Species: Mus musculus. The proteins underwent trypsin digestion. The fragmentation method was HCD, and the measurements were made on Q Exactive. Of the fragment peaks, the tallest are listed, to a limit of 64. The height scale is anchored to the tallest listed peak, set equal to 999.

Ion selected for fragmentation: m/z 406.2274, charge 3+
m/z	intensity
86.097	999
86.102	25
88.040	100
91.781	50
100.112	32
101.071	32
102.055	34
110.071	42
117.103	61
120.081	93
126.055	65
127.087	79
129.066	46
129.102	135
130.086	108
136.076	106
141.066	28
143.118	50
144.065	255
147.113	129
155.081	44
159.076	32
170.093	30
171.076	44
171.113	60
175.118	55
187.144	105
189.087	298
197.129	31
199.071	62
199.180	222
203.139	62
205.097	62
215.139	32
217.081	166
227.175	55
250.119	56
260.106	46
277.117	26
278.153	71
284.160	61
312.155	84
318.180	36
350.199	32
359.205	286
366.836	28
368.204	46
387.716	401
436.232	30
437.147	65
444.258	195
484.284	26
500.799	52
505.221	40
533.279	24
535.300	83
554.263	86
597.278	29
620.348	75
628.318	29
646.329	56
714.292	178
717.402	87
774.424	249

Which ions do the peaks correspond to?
[(86.10, "Imm-L/I"), (88.04, "a1"), (127.09, "int. GP-CO"), (129.10, "y1-H2O"), (130.09, "y1-NH3"), (136.08, "Imm-Y"), (143.12, "int. LG-CO"), (147.11, "y1"), (155.08, "int. GP"), (171.11, "int. LG"), (187.14, "int. TL-CO"), (189.09, "a2"), (197.13, "int. TL-H2O"), (199.07, "b2-H2O"), (199.18, "int. LL-CO"), (215.14, "int. TL"), (217.08, "b2"), (227.18, "int. LL"), (312.16, "b3-H2O"), (359.21, "y6^2+"), (368.20, "int. GPGR"), (387.72, "y7^2+"), (444.26, "y8^2+"), (500.80, "y9^2+"), (620.35, "y5"), (717.40, "y6"), (774.42, "y7")]

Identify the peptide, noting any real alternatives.
DTLLGPGRPYK - confident